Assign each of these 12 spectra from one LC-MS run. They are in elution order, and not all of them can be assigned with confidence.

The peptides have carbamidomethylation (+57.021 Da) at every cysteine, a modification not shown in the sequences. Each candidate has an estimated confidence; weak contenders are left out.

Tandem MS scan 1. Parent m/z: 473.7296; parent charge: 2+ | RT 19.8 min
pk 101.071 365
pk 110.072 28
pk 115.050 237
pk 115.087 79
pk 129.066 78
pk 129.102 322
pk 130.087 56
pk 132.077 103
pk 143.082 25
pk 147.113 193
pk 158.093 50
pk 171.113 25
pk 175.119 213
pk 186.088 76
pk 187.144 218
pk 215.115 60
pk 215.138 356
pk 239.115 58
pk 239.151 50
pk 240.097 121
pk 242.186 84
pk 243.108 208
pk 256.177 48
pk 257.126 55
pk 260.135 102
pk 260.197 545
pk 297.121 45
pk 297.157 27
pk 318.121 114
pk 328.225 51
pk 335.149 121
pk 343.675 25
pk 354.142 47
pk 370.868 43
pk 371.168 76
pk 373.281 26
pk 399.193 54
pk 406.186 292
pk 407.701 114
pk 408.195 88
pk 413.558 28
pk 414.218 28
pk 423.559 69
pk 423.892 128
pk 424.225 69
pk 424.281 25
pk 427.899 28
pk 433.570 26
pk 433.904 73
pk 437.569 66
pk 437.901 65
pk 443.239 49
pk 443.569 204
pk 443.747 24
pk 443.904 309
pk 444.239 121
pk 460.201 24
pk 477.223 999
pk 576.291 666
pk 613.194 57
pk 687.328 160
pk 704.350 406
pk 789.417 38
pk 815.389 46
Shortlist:
* GGQQVAACR (prob. 0.99)
Monoisotopic mass: 945.4450 Da | Mass error: -0.4 ppm | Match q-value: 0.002 | Stretches of unproven order: none
Annotation: [(477.223, "y4"), (576.291, "y5"), (704.350, "y6"), (101.071, "imm. Q"), (406.186, "y3"), (115.050, "b2"), (175.119, "y1"), (243.108, "b3"), (687.328, "y6-NH3"), (335.149, "y2"), (318.121, "y2-NH3"), (408.195, "y7-NH3++"), (115.087, "int. AA-CO"), (371.168, "b4"), (186.088, "int. GQ"), (215.115, "a3"), (239.115, "y4++"), (257.126, "int. QQ"), (158.093, "y1-NH3"), (354.142, "b4-NH3"), (815.389, "y7-NH3"), (143.082, "int. AA"), (171.113, "int. VA"), (460.201, "y4-NH3")]

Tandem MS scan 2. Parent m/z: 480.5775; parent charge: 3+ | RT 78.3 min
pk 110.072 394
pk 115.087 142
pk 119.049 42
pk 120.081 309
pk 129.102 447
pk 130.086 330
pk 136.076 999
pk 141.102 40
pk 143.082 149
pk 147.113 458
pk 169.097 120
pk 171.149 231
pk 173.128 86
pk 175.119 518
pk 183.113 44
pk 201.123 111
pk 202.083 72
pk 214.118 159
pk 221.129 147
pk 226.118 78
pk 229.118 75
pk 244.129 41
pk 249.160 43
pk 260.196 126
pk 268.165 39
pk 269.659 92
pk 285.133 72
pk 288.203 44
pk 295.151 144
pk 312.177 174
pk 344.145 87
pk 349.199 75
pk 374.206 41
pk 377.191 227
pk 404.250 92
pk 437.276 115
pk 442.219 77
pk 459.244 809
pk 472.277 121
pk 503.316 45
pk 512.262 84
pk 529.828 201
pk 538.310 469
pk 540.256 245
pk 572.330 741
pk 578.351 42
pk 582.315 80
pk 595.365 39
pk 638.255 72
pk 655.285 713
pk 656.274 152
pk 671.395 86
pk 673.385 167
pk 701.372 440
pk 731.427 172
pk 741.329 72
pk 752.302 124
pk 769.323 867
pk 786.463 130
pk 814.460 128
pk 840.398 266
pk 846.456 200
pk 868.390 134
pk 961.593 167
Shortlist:
* RGYYDNVIFHR (prob. 0.70)
* RGYYDNVLFHR (prob. 0.25)
Leucine and isoleucine cannot be told apart here.
Annotation (top candidate): [(136.076, "imm. Y"), (769.323, "b6"), (459.244, "y3"), (572.330, "y4"), (655.285, "b5"), (175.119, "y1"), (110.072, "imm. H"), (120.081, "imm. F"), (840.398, "a7"), (540.256, "b4"), (377.191, "b3"), (312.177, "y2"), (214.118, "int. NV"), (295.151, "y2-NH3"), (868.390, "b7"), (752.302, "b6-NH3"), (671.395, "y5"), (512.262, "a4"), (442.219, "y3-NH3"), (349.199, "a3"), (638.255, "b5-NH3"), (741.329, "a6"), (285.133, "int. FH")]

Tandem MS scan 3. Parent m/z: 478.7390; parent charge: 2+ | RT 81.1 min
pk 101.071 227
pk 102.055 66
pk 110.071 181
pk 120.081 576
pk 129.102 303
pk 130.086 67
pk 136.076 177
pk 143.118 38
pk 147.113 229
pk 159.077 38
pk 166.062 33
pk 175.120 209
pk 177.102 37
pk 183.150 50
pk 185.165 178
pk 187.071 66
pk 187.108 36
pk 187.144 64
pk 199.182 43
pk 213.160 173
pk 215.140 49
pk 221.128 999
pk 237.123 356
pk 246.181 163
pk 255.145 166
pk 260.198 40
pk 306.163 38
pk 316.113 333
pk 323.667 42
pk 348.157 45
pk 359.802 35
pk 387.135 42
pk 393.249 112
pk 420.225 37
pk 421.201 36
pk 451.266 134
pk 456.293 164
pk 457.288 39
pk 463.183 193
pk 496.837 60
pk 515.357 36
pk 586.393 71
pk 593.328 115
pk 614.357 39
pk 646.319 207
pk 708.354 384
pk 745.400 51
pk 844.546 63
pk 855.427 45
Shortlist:
* TFDAEFVK (prob. 0.99)
Monoisotopic mass: 955.4651 Da | Mass error: -1.7 ppm | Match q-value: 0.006 | Stretches of unproven order: A4-E5
Annotation: [(221.128, "a2"), (120.081, "imm. F"), (708.354, "y6"), (316.113, "int. DAE"), (129.102, "y1-H2O"), (147.113, "y1"), (463.183, "int. FDAE"), (246.181, "y2"), (593.328, "y5"), (393.249, "y3"), (130.086, "y1-NH3"), (102.055, "imm. E"), (855.427, "y7"), (348.157, "int. AEF")]

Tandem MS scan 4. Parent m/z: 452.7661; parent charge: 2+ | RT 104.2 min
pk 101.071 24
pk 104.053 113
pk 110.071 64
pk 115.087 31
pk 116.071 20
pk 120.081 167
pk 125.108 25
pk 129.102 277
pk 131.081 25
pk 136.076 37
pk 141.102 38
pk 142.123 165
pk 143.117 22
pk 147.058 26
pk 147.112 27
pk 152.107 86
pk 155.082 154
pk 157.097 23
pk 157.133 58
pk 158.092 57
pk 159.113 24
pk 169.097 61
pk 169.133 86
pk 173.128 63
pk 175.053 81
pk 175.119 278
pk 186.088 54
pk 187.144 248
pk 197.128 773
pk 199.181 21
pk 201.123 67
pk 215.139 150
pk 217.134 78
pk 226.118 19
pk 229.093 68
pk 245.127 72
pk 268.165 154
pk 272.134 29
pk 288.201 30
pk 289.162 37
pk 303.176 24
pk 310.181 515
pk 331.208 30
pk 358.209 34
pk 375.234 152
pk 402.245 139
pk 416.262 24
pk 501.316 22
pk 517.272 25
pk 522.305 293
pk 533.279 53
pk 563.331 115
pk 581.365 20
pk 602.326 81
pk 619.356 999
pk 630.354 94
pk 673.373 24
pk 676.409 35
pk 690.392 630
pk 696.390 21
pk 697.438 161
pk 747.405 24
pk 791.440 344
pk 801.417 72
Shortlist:
* LTAPFSLR (prob. 0.99)
Monoisotopic mass: 903.5178 Da | Mass error: -0.2 ppm | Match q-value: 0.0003 | Stretches of unproven order: none
Annotation: [(619.356, "y5"), (197.128, "b2-H2O"), (690.392, "y6"), (310.181, "y5++"), (791.440, "y7"), (522.305, "y4"), (175.119, "y1"), (187.144, "a2"), (120.081, "imm. F"), (268.165, "b3-H2O"), (375.234, "y3"), (215.139, "b2"), (602.326, "y5-NH3"), (217.134, "int. PF-CO"), (245.127, "int. PF"), (201.123, "int. SL"), (173.128, "int. SL-CO"), (169.097, "int. AP"), (158.092, "y1-NH3"), (141.102, "int. AP-CO"), (358.209, "y3-NH3"), (288.201, "y2"), (673.373, "y6-NH3")]

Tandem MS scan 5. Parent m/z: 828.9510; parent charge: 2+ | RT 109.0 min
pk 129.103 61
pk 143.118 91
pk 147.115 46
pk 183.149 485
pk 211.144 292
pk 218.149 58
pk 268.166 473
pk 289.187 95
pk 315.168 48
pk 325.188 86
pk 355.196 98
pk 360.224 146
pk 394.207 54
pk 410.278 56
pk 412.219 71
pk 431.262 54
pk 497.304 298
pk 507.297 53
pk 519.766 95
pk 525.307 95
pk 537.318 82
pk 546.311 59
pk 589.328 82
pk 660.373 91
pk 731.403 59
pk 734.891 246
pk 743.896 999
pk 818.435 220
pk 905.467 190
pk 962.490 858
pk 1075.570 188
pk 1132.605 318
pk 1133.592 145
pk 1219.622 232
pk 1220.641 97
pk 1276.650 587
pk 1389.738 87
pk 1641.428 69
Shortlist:
* GLPLGSGLGSSAASAAAAAK (prob. 0.99)
Monoisotopic mass: 1655.8842 Da | Mass error: +1.9 ppm | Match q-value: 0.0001 | Stretches of unproven order: G1-L2, S14-A15
Annotation: [(743.896, "y18++"), (962.490, "y12"), (1276.650, "y16"), (183.149, "int. LP-CO"), (268.166, "b3"), (1132.605, "y14"), (497.304, "a6"), (211.144, "int. LP"), (734.891, "y18-H2O++"), (1219.622, "y15"), (818.435, "y10"), (905.467, "y11"), (1075.570, "y13"), (360.224, "y4"), (355.196, "int. PLGS"), (525.307, "b6"), (289.187, "y3"), (143.118, "a2"), (660.373, "y8"), (1389.738, "y17"), (589.328, "y7"), (412.219, "int. PLGSG"), (129.103, "y1-H2O"), (731.403, "y9"), (218.149, "y2"), (431.262, "y5"), (507.297, "b6-H2O"), (315.168, "int. LGSG"), (147.115, "y1")]

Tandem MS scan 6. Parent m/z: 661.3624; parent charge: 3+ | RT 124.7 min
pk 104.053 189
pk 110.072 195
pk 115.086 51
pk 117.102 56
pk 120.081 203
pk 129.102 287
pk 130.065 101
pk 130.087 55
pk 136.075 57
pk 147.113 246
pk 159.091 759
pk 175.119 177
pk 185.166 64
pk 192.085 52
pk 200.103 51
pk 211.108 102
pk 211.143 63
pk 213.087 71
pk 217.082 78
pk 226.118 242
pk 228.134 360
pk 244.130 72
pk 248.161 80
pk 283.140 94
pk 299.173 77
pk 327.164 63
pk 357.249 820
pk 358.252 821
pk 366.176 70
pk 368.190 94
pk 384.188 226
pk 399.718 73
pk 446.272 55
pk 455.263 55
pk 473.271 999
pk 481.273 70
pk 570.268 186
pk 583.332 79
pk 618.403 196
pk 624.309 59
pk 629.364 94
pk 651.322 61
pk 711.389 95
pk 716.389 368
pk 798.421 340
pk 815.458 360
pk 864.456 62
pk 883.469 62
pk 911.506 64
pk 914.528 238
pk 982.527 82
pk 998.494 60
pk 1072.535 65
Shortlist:
* VQASIPANTWVVSGVPQTK (prob. 0.99)
Monoisotopic mass: 1981.0633 Da | Mass error: +1.1 ppm | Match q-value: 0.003 | Stretches of unproven order: V1-Q2, S4-W10, G14-V15, P16-Q17
Annotation: [(473.271, "y4"), (159.091, "imm. W"), (716.389, "y7"), (228.134, "b2"), (815.458, "y8"), (798.421, "y8-NH3"), (129.102, "y1-H2O"), (147.113, "y1"), (226.118, "int. PQ"), (914.528, "y9"), (384.188, "int. PANT"), (570.268, "int. PANTW"), (211.108, "b2-NH3"), (629.364, "y6"), (368.190, "b4-H2O"), (283.140, "int. PAN"), (248.161, "y2"), (299.173, "b3"), (399.718, "y8-NH3++"), (244.130, "int. VSG"), (481.273, "b5-H2O"), (211.143, "int. IP"), (327.164, "int. PQT"), (864.456, "b9-H2O"), (455.263, "y4-H2O"), (130.087, "y1-NH3"), (200.103, "int. QA")]

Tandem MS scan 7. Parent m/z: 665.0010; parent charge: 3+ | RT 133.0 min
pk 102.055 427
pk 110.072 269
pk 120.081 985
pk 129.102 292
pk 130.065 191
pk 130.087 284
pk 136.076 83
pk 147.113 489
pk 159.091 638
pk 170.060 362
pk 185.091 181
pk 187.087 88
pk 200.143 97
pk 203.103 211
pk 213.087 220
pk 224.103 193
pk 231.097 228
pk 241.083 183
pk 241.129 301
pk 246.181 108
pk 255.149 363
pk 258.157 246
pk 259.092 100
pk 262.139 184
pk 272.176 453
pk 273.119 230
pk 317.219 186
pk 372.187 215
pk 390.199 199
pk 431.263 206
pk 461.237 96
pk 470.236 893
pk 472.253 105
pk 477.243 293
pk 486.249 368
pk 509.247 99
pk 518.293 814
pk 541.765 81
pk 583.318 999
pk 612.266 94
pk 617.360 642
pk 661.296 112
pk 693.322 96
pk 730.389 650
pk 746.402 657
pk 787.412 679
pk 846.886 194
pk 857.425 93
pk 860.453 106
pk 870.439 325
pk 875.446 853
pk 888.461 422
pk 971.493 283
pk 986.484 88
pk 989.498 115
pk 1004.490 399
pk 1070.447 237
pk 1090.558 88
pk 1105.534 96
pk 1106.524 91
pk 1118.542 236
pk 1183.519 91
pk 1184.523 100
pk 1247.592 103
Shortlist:
* TRPDIFGTTEEEVSNAVK (prob. 0.99)
Monoisotopic mass: 1991.9800 Da | Mass error: +0.6 ppm | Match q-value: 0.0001 | Stretches of unproven order: T1-R2, P3-D4
Annotation: [(583.318, "b5"), (120.081, "imm. F"), (470.236, "b4"), (875.446, "y8"), (518.293, "y5"), (787.412, "b7"), (746.402, "y7"), (730.389, "b6"), (617.360, "y6"), (147.113, "y1"), (102.055, "imm. E"), (888.461, "b8"), (1004.490, "y9"), (486.249, "b9-H2O++"), (870.439, "b8-H2O"), (241.129, "b2-NH3"), (129.102, "y1-H2O"), (130.087, "y1-NH3"), (971.493, "b9-H2O"), (258.157, "b2"), (1118.542, "b10"), (273.119, "int. SNA"), (231.097, "int. TE"), (213.087, "int. PD"), (372.187, "int. VSNA"), (203.103, "int. TT"), (431.263, "y4"), (317.219, "y3"), (241.083, "int. EE-H2O"), (185.091, "int. PD-CO"), (989.498, "b9"), (246.181, "y2"), (1247.592, "b11"), (259.092, "int. EE"), (1105.534, "y10"), (857.425, "y8-H2O"), (1090.558, "a10"), (986.484, "y9-H2O")]

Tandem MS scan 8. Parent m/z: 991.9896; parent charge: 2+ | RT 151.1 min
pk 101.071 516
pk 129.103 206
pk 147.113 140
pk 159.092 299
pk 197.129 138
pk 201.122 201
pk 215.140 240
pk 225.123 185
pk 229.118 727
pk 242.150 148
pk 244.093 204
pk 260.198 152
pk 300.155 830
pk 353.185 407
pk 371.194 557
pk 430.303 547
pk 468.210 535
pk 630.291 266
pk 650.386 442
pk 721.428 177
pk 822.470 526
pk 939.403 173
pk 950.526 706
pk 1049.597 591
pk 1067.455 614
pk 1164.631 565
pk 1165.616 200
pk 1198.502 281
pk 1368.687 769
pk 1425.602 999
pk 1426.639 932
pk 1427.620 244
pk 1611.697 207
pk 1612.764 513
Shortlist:
* ELQDEGFDVQTAGYGLLK (prob. 0.99)
Monoisotopic mass: 1981.9633 Da | Mass error: +0.7 ppm | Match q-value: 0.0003 | Stretches of unproven order: E1-Q3, D4-F7, G13-Y14, G15-L16
Annotation: [(950.526, "y9"), (1049.597, "y10"), (1164.631, "y11"), (371.194, "b3"), (430.303, "y4"), (468.210, "b4-H2O"), (822.470, "y8"), (101.071, "imm. Q"), (1612.764, "y15"), (650.386, "y6"), (353.185, "b3-H2O"), (215.140, "a2"), (129.103, "y1-H2O"), (244.093, "int. QD"), (225.123, "b2-H2O"), (721.428, "y7"), (260.198, "y2"), (242.150, "int. LQ"), (147.113, "y1")]

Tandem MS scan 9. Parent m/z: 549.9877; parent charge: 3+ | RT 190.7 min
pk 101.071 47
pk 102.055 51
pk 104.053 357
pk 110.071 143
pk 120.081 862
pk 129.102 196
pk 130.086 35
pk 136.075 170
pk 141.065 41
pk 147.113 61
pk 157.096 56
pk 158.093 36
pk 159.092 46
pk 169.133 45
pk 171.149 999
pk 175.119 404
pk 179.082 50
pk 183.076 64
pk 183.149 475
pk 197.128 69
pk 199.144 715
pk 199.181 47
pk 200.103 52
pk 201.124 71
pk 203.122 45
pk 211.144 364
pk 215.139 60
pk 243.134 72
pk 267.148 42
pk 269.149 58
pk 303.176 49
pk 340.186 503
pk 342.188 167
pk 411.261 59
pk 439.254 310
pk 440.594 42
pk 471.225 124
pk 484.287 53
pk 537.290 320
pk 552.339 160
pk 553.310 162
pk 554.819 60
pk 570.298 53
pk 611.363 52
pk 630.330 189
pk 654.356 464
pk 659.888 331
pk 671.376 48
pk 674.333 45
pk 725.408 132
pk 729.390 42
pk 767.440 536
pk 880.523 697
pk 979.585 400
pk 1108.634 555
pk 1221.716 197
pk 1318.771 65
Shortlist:
* VVMPLEVLLTSYKR (prob. 0.99)
Monoisotopic mass: 1646.9429 Da | Mass error: -1.0 ppm | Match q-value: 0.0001 | Stretches of unproven order: S11-K13
Annotation: [(171.149, "a2"), (199.144, "b2"), (880.523, "y7"), (1108.634, "y9"), (767.440, "y6"), (340.186, "int. PLE"), (183.149, "int. PL-CO"), (654.356, "y5"), (175.119, "y1"), (979.585, "y8"), (211.144, "int. PL"), (104.053, "imm. M"), (659.888, "y11++"), (439.254, "int. PLEV"), (1221.716, "y10"), (136.075, "imm. Y"), (553.310, "y4"), (552.339, "int. PLEVL"), (725.408, "y12++"), (471.225, "int. MPLE"), (243.134, "int. LE"), (197.128, "int. LT-H2O"), (1318.771, "y11"), (554.819, "y9++"), (215.139, "int. LT"), (611.363, "y10++"), (102.055, "imm. E"), (158.093, "y1-NH3")]

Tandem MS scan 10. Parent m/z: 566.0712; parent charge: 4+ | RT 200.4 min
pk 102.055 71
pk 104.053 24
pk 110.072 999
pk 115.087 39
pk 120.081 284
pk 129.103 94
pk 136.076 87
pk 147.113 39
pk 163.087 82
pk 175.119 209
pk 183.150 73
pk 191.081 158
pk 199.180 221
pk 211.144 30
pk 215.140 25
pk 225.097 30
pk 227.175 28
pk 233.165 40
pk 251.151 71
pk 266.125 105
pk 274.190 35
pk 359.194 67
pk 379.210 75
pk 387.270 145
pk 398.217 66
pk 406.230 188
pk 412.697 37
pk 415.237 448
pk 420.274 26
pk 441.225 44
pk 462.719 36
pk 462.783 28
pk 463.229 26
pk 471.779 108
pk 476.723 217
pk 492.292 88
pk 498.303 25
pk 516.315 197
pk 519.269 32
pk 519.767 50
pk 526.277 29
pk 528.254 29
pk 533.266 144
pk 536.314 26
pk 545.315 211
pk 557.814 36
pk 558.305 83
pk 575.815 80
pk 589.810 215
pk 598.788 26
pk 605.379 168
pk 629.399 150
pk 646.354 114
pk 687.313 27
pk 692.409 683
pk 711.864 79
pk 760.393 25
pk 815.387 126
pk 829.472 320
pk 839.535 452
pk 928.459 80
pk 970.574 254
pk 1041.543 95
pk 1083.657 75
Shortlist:
* IIGAHFFSPAHIMPLLEIVR (prob. 0.99)
Monoisotopic mass: 2260.2555 Da | Mass error: +0.1 ppm | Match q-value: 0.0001 | Stretches of unproven order: G3-H5, F6-A10
Annotation: [(110.072, "imm. H"), (839.535, "y7"), (120.081, "imm. F"), (970.574, "y8"), (199.180, "a2"), (589.810, "b11++"), (175.119, "y1"), (516.315, "y4"), (629.399, "y5"), (387.270, "y3"), (646.354, "b12++"), (266.125, "int. GAH"), (1041.543, "b10"), (492.292, "b5"), (711.864, "b13++"), (1083.657, "y9"), (379.210, "int. IGAH"), (183.150, "int. PL-CO"), (102.055, "imm. E"), (251.151, "int. HI"), (274.190, "y2"), (211.144, "int. PL"), (227.175, "b2"), (420.274, "y7++"), (498.303, "y4-H2O"), (760.393, "b14++"), (104.053, "imm. M")]

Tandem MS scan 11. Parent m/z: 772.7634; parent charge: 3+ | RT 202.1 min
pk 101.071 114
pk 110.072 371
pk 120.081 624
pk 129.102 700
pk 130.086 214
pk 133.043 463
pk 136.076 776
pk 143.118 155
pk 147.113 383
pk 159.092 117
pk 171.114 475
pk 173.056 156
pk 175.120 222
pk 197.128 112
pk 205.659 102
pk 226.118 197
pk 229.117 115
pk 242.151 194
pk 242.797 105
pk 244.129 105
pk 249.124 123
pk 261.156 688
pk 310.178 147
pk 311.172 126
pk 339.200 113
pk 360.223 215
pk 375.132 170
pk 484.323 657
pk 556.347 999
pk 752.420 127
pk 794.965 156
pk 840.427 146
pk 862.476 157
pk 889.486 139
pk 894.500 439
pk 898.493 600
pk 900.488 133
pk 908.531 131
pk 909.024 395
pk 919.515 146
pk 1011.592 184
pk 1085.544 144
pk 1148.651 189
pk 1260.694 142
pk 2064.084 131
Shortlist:
* LGACVDLLGGLVHIGLGDPVVNK (prob. 0.90)
Monoisotopic mass: 2315.2671 Da | Mass error: +0.5 ppm | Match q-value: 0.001 | Stretches of unproven order: L1-G2, C4-V5, D6-V12, G15-D18, P19-V20
Annotation: [(556.347, "y5"), (129.102, "y1-H2O"), (261.156, "y2"), (898.493, "y9"), (171.114, "b2"), (133.043, "imm. C(cam)"), (147.113, "y1"), (110.072, "imm. H"), (360.223, "y3"), (130.086, "y1-NH3"), (242.151, "b3"), (1148.651, "y11"), (1011.592, "y10"), (375.132, "int. CVD"), (143.118, "a2"), (908.531, "y18++"), (244.129, "y2-NH3")]

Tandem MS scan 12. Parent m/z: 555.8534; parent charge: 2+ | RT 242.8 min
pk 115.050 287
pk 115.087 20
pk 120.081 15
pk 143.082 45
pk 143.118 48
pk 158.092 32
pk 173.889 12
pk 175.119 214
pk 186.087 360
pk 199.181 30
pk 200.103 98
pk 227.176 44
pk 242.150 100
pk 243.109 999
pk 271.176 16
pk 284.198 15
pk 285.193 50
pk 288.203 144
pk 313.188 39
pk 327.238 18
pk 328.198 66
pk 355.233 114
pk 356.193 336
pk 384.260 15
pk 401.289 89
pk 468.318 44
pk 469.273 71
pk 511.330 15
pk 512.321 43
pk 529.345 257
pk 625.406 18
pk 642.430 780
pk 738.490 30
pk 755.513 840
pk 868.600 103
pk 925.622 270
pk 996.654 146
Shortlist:
* GGLGAAVLALLR (prob. 0.90)
Monoisotopic mass: 1109.6921 Da | Mass error: +0.2 ppm | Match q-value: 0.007 | Stretches of unproven order: L3-A5, A6-A9
Annotation: [(755.513, "y7"), (356.193, "b5"), (115.050, "b2"), (175.119, "y1"), (996.654, "y10"), (288.203, "y2"), (355.233, "int. AAVL"), (242.150, "int. LGA"), (200.103, "int. GAA"), (401.289, "y3"), (328.198, "a5"), (313.188, "int. LGAA"), (158.092, "y1-NH3"), (738.490, "y7-NH3"), (271.176, "y2-NH3"), (384.260, "y3-NH3"), (284.198, "int. AVL")]

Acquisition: Digestion enzyme: trypsin. The spectra were recorded on Q Exactive.